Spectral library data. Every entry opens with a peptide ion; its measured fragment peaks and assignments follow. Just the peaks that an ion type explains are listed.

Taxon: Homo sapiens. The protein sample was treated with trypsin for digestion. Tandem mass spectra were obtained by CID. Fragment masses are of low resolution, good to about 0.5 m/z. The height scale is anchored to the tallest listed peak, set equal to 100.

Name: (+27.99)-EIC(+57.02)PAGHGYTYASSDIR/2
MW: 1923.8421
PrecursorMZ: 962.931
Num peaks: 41
288.1 26 y2
431.1 5 b3
577.4 12 y5
635.5 8 y11^2+
648.3 14 y6
739.1 14 y14-18^2+
748.1 100 y14^2+
765.3 13 a7
793.3 22 b7
811.4 15 y7
812.5 5 y7 13C
828.1 27 y15^2+
850.4 10 b8
851.4 4 b8 13C
884.6 16 y16^2+
912.5 23 y8
913.5 9 y8 13C
954.1 27 prec-18^2+
985.5 3 a9
1013.5 9 b9
1014.4 6 b9 13C
1075.5 14 y9
1076.5 8 y9 13C
1096.5 4 b10-18
1132.6 73 y10
1133.6 40 y10 13C
1259.6 4 b11-18
1269.7 19 y11
1270.7 15 y11 13C
1277.6 5 b11
1326.7 24 y12
1327.7 17 y12 13C
1348.6 10 b12
1349.6 6 b12 13C
1397.8 5 y13
1494.8 33 y14
1495.8 24 y14 13C
1619.8 9 b15-18
1620.7 9 b15-18 13C
1637.8 49 b15
1638.8 37 b15 13C
Confidence: fairly high, 85%

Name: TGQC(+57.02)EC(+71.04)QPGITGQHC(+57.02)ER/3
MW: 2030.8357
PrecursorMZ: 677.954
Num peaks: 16
444.4 10 y7^2+
576.3 7 b5
577.9 58 y10^2+
625.5 42 y15^3+
633.1 12 y11-18^2+
644.4 12 y16^3+
729.1 44 y12^2+
784.7 9 b14^2+ or y13-18^2+
786.4 6 y6
793.6 36 y13^2+
864.6 10 y14-18^2+ or b15^2+
873.6 100 y14^2+
878.4 6 b7
887.4 7 y7
937.6 4 y15^2+
1154.5 3 y10
Confidence: fairly high, 85%